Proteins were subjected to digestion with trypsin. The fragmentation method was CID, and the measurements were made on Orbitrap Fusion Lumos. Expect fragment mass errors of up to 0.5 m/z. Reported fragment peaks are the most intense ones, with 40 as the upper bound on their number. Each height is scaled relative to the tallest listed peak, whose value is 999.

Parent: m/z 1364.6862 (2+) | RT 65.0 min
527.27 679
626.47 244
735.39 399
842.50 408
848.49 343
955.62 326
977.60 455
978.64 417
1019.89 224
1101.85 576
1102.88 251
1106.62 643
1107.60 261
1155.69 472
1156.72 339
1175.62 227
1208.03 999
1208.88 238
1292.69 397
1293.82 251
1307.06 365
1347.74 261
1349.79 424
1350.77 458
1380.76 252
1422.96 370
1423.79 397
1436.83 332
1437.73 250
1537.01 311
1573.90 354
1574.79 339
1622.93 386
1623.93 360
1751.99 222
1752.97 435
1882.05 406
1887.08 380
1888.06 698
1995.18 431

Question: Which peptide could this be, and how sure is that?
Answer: VGAAVEHALEESWGHSLLSEVPDPAK, secure, 99%

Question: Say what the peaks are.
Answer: y5 or b6 at 527.27 | b11 at 1106.62 | y20(2+) or b21(2+) at 1101.85 | y11 at 1155.69 | b10 at 977.60 | y13 at 1349.79 | y8 at 842.50 | b8 at 735.39 | y12 at 1292.69 | y15 at 1622.93 | b18 at 1887.08 | y15 isotope at 1623.93 | b15 at 1573.90 | b9 at 848.49 | y11 isotope at 1156.72 | b15 isotope at 1574.79 | b14 at 1436.83 | y9 at 955.62 | b11 isotope at 1107.60 | y12 isotope at 1293.82 | b14 isotope at 1437.73 | y6 at 626.47 | b12-H2O at 1175.62 | y16 at 1751.99

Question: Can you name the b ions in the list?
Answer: b8, b9, b10, b11, b14, b15 and b18.

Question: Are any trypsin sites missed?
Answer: No.